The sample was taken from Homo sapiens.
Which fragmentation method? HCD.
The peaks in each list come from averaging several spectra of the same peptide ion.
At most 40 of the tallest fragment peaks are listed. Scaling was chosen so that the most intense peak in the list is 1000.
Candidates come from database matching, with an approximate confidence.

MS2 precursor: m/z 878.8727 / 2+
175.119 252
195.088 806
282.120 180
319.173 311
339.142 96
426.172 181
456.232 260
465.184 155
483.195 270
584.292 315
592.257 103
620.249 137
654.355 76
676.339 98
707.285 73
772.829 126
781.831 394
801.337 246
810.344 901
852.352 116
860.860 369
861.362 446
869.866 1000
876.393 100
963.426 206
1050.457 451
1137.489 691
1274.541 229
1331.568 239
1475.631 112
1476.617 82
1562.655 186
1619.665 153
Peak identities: 175.119 (y1), 195.088 (b2), 282.120 (b3), 319.173 (y3), 339.142 (b4), 426.172 (b5), 456.232 (y4), 465.184 (b6-H2O), 483.195 (b6), 584.292 (y5), 592.257 (a7), 620.249 (b7), 707.285 (b8), 772.829 (y15-H2O(2+)), 781.831 (y15(2+)), 801.337 (y16-H2O(2+)), 810.344 (y16(2+)), 869.866 (prec-H2O(2+)), 876.393 (y7), 963.426 (y8), 1050.457 (y9), 1137.489 (y10), 1274.541 (y11), 1331.568 (y12), 1475.631 (y14), 1476.617 (y14 13C), 1562.655 (y15), 1619.665 (y16)
Match: HGSGSGHSSSYEQHGSR (almost certain)
Modified residues: none | Calculated monoisotopic mass: 1755.7309 Da | Bonds covered: 14 of 16 | Protein: Hornerin (HRNR, Q86YZ3) | Species: Homo sapiens | Order taken from the database: Y11-E12, G15-S16